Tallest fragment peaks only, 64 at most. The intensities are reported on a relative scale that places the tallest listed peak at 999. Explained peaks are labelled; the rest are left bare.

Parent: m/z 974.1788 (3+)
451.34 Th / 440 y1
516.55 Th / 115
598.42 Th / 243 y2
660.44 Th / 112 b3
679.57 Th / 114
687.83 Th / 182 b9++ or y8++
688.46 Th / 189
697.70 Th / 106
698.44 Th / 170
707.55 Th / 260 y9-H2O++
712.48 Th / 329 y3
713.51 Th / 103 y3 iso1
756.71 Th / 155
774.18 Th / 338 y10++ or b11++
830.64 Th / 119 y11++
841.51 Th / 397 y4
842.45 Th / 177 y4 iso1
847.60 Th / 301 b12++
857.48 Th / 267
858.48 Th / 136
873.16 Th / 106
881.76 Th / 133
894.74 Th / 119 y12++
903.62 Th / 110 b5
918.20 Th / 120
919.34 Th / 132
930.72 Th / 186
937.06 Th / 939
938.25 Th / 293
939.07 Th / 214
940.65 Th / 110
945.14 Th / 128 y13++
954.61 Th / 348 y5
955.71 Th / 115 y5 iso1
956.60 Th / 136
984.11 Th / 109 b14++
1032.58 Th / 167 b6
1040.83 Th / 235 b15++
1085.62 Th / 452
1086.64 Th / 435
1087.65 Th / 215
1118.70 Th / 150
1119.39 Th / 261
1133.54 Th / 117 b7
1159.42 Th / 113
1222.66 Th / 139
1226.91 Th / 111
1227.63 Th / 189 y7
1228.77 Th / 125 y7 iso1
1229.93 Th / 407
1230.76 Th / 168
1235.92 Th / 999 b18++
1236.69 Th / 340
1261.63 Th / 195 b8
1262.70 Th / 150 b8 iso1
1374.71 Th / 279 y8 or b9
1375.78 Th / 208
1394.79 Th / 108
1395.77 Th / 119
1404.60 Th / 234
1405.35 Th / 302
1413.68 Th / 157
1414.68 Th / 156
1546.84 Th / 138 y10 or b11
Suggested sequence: (+304.21)-LLENEETQIN(+0.98)GFC(+57.02)IIENFK(+304.21) (prob. 50%); else (+304.21)-LLENEETQ(+0.98)INGFC(+57.02)IIENFK(+304.21) (prob. 10%)
The doubt is over which residue is modified.
Neutral mass: 2919.515 Da

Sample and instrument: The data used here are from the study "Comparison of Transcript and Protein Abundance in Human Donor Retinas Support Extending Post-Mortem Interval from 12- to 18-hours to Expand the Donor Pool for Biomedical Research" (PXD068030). Sampled organism(s): Homo sapiens. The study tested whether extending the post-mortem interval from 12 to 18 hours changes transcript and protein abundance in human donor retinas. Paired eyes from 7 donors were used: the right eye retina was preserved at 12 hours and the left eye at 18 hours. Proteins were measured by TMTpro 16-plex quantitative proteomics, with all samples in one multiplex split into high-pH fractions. The sample: material: retina (macular punch inferior to fovea); mixed in multiplex: post-mortem interval 12 h and 18 h, 7 donors; fraction: high pH fraction 27% acetonitrile. Proteins were digested with trypsin. Instrument: Orbitrap Eclipse (fragmentation by CID). MS2 resolution: low (0.5 m/z tolerance).